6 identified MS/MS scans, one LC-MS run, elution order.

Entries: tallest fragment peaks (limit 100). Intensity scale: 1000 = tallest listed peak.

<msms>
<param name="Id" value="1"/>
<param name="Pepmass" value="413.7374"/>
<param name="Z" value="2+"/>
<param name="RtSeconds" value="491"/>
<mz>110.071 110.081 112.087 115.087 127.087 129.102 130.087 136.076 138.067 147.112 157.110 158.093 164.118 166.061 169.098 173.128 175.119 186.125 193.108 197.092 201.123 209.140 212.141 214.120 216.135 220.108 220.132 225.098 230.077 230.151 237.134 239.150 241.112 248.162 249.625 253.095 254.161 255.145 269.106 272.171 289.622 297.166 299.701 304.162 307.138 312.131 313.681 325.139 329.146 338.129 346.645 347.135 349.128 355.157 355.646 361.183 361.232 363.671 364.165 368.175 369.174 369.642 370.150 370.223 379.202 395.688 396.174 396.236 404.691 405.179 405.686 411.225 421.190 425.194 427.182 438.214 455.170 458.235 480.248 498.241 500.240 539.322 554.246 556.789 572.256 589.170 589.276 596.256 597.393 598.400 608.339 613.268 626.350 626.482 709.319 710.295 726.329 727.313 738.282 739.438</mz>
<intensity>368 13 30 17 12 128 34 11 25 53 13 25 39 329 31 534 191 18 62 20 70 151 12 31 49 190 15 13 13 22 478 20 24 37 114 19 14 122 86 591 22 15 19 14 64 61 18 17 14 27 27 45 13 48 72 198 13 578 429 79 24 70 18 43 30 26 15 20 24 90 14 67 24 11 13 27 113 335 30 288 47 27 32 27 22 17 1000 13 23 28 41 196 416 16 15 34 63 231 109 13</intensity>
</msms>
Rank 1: SLSKYTK, 0.90
Elemental formula: C37H63N9O12
Bond coverage: 6 of 6
Ion assignments: 173.128 -> a2; 626.350 -> y5; 129.102 -> y1-H2O; 201.123 -> b2; 411.225 -> y3; 147.112 -> y1; 370.223 -> y6++; 608.339 -> y5-H2O; 248.162 -> y2; 130.087 -> y1-NH3; 539.322 -> y4; 230.151 -> y2-H2O; 313.681 -> y5++; 739.438 -> y6; 136.076 -> immonium Y
Likely also present: VHMGEPR (2+, m/z 413.21): 175.119 -> y1; 237.134 -> b2; 272.171 -> y2; 368.175 -> b3; 458.235 -> y4; 554.246 -> b5; 589.276 -> y5

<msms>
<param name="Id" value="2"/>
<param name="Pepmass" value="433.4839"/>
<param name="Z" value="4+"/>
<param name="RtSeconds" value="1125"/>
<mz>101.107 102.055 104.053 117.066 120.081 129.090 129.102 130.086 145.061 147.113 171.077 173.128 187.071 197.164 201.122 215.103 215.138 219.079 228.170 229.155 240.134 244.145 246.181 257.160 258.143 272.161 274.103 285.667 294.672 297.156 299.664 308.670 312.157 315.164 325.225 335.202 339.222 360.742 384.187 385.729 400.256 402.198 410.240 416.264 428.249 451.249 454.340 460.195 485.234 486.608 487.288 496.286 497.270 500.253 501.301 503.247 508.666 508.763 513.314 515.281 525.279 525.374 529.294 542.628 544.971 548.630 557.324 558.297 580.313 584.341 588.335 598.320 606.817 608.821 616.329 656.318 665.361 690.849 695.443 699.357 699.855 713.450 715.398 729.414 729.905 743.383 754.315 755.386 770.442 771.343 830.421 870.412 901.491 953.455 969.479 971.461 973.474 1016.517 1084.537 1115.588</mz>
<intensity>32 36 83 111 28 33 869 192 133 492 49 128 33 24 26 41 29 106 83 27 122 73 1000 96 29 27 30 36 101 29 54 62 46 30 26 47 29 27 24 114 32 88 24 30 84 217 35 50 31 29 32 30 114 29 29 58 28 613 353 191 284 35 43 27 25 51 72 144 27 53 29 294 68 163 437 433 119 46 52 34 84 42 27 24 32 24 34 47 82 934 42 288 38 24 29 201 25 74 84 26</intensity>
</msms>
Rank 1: SGEKITVDMGRPVDVK, 0.99
Elemental formula: C73H127N21O25S
Bond coverage: 12 of 15
Ion assignments: 246.181 -> y2; 129.102 -> y1-H2O; 508.763 -> y9++; 147.113 -> y1; 616.329 -> b6; 598.320 -> b6-H2O; 451.249 -> y8++; 130.086 -> y1-NH3; 515.281 -> b5; 608.821 -> y11++; 558.297 -> y10++; 145.061 -> b2; 173.128 -> int. TV-CO; 665.361 -> y12++; 497.270 -> b5-H2O; 385.729 -> y7++; 117.066 -> a2; 402.198 -> b4; 428.249 -> int. GEKI; 228.170 -> y2-H2O; 104.053 -> immonium M; 1016.517 -> y9; 557.324 -> y5; 308.670 -> b6++; 299.664 -> b6-H2O++; 548.630 -> y15+++; 460.195 -> int. DMGR; 312.157 -> int. PVD; 830.421 -> b8; 215.103 -> int. VD; 901.491 -> y8; 102.055 -> immonium E; 187.071 -> int. GE; 487.288 -> a5; 101.107 -> immonium K; 274.103 -> b3; 315.164 -> int. GEK; 486.608 -> y13+++; 588.335 -> a6; 258.143 -> b5++; 297.156 -> int. GEK-H2O; 215.138 -> int. IT; 500.253 -> y9-NH3++; 715.398 -> b7; 229.155 -> y2-NH3; 201.122 -> int. TV; 1115.588 -> y10; 384.187 -> b4-H2O; 729.414 -> y13++

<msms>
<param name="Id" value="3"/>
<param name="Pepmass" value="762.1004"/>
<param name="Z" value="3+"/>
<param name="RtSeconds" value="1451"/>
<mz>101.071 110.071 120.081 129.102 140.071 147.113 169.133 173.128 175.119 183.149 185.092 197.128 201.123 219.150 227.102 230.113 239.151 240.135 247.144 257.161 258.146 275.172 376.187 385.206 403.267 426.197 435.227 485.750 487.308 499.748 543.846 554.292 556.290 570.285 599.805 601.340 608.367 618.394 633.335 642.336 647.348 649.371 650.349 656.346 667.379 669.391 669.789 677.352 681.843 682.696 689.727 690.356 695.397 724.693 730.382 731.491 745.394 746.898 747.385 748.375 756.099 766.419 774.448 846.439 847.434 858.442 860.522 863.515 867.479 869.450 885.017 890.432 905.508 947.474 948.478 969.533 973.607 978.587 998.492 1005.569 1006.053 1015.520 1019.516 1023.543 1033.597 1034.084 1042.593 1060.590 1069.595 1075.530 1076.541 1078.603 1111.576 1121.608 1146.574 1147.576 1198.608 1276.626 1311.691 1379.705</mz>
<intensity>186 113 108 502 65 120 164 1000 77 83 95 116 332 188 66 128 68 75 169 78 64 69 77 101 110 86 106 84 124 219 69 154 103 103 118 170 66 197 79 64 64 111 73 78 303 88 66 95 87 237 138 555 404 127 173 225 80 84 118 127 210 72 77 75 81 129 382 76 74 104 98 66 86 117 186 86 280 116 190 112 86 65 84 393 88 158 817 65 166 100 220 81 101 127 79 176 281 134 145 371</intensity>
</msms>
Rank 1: TVPVRNLSSDELLELSKKQK, 0.99
Elemental formula: C99H174N28O33
Bond coverage: 9 of 19
Ion assignments: 173.128 -> a2; 1042.593 -> y18++; 129.102 -> y1-H2O; 695.397 -> y18+++; 860.522 -> y7; 201.123 -> b2; 1198.608 -> b11; 973.607 -> y8; 756.099 -> p-H2O+++; 618.394 -> y5; 101.071 -> immonium Q; 1069.595 -> b19++; 1034.084 -> y18-NH3++; 1311.691 -> b12; 487.308 -> y8++; 147.113 -> y1; 599.805 -> b11++; 1005.569 -> b18++; 649.371 -> b6-H2O; 403.267 -> y3; 1033.597 -> y18-H2O++; 257.161 -> y2-H2O; 656.346 -> b12++; 543.846 -> y9++; 275.172 -> y2; 608.367 -> y10++; 1060.590 -> b19-H2O++; 647.348 -> b12-H2O++; 258.146 -> y2-NH3
Likely also present: QTSIGTPVTIQKTPLPVPEAQKIPPAQQQESGGRKP (5+, m/z 762.22): 230.113 -> b2; 601.340 -> y6; 730.382 -> y7; 858.442 -> y8; 1379.705 -> y13

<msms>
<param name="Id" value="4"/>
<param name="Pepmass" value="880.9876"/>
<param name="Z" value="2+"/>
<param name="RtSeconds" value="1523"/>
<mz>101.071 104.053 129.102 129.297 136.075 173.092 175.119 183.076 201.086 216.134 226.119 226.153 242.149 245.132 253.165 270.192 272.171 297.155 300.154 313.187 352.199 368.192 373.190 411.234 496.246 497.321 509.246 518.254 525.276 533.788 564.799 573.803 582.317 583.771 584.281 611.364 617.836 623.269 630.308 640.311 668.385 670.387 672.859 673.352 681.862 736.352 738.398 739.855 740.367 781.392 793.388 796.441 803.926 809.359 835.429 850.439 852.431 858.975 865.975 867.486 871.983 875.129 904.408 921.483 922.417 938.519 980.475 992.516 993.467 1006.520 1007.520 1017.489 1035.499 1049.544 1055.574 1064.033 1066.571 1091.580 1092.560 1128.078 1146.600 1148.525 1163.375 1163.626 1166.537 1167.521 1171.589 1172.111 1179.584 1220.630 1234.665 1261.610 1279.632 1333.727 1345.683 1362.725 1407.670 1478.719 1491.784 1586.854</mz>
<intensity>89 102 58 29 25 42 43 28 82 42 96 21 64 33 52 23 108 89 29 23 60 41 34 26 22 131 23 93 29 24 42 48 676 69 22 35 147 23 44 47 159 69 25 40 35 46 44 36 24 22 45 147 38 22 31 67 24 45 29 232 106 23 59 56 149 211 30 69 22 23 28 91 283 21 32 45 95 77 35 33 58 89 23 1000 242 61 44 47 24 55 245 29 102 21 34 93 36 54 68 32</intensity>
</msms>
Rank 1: IRSAIEVAAGSPTYLGR, 0.90
Elemental formula: C77H129N23O24
Bond coverage: 9 of 16
Ion assignments: 871.983 -> p-H2O++; 1091.580 -> y11; 992.516 -> y10; 670.387 -> b6; 1491.784 -> y15; 850.439 -> y8; 921.483 -> y9; 1220.630 -> y12; 253.165 -> b2-NH3; 175.119 -> y1; 1055.574 -> b11; 1586.854 -> b16; 411.234 -> b4-NH3; 136.075 -> immonium Y; 270.192 -> b2; 1333.727 -> y13
Likely also present: EAVSKDYEIMLQAPQAAQGNPKPR (3+, m/z 881.12): 201.086 -> b2; 272.171 -> y2; 300.154 -> b3; 497.321 -> y4; 611.364 -> y5; 630.308 -> b6; 668.385 -> y6; 796.441 -> y7; 922.417 -> b8; 938.519 -> y9; 1035.499 -> b9; 1066.571 -> y10; 1163.626 -> y11; 1166.537 -> b10; 1234.665 -> y12; 1279.632 -> b11; 1362.725 -> y13; 1478.719 -> b13

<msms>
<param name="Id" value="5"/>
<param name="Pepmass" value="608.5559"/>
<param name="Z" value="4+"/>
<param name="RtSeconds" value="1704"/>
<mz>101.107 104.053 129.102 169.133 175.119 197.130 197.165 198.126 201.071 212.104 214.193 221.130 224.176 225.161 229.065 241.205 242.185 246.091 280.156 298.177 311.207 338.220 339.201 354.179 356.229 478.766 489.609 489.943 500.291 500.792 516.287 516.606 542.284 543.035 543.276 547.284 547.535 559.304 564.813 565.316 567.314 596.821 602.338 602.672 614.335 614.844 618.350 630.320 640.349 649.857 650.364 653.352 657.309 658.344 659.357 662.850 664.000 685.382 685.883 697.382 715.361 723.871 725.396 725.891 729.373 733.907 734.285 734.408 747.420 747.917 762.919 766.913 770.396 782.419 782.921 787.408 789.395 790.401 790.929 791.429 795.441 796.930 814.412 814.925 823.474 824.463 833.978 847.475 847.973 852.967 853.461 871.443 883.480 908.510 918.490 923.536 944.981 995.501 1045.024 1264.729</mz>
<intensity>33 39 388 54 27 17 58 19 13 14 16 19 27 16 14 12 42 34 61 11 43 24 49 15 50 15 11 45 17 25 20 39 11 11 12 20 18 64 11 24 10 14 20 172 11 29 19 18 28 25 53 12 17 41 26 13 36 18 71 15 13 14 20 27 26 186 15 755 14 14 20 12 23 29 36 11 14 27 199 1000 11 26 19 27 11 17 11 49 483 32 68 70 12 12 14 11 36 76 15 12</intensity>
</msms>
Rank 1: MNPVTFNCTVLRDGHQSLAATR, 0.90
Elemental formula: C102H167N33O32S2
Bond coverage: 11 of 21
Ion assignments: 995.501 -> y18++; 871.443 -> y16++; 104.053 -> immonium M; 664.000 -> y18+++; 944.981 -> y17++; 246.091 -> b2; 175.119 -> y1; 729.373 -> y20+++; 547.284 -> y20++++; 762.919 -> y14++; 618.350 -> y6; 814.412 -> y15++; 547.535 -> y20++++ isotope; 630.320 -> y17+++; 1045.024 -> y19++; 229.065 -> b2-NH3; 662.850 -> y12++; 543.276 -> y15+++; 883.480 -> y8

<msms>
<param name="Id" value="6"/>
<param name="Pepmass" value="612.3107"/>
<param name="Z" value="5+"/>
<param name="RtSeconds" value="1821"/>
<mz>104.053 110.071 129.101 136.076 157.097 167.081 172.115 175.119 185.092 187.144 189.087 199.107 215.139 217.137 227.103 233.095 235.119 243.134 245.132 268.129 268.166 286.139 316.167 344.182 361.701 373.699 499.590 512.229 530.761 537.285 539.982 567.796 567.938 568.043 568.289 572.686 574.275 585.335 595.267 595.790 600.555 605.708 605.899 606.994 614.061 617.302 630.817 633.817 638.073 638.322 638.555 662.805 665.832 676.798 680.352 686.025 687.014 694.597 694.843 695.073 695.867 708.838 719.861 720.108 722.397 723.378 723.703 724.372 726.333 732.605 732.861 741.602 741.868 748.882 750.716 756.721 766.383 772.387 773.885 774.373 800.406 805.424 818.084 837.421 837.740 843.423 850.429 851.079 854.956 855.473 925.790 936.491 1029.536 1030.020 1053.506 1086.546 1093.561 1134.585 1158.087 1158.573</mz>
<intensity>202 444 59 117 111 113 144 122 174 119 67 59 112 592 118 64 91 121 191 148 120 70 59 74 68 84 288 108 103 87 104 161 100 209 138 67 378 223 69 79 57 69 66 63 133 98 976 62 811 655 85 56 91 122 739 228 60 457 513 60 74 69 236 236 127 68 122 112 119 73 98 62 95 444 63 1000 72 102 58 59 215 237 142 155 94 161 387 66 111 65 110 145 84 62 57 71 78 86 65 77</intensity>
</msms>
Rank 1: MLATLEMPDSGHIRLNGADVVDHPELAR, 0.90
Elemental formula: C130H213N39O42S2
Bond coverage: 12 of 27
Ion assignments: 756.721 -> y21+++; 630.817 -> y12-H2O++; 217.137 -> a2; 110.071 -> immonium H; 686.025 -> y19+++; 585.335 -> y5; 800.406 -> y22+++; 104.053 -> immonium M; 245.132 -> b2; 843.423 -> y23+++; 837.421 -> y7; 936.491 -> y8; 722.397 -> y6; 175.119 -> y1; 724.372 -> y20+++; 1134.585 -> y21++; 344.182 -> int. TLE; 286.139 -> int. ADV; 361.701 -> y6++; 316.167 -> b3

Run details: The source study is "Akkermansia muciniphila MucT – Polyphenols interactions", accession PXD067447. The sample is from Akkermansia muciniphila ATCC BAA-835. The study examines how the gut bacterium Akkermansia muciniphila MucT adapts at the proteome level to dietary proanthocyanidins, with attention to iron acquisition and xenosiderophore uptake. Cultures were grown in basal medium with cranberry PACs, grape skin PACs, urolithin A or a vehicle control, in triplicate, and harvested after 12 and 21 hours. The sample: strain: MucT (ATCC BAA-835); material: cells; medium: basal medium; treatment: vehicle control; time: 21 h. Proteins were subjected to digestion with trypsin. Fragmentation by HCD; spectra measured on Orbitrap Exploris 480.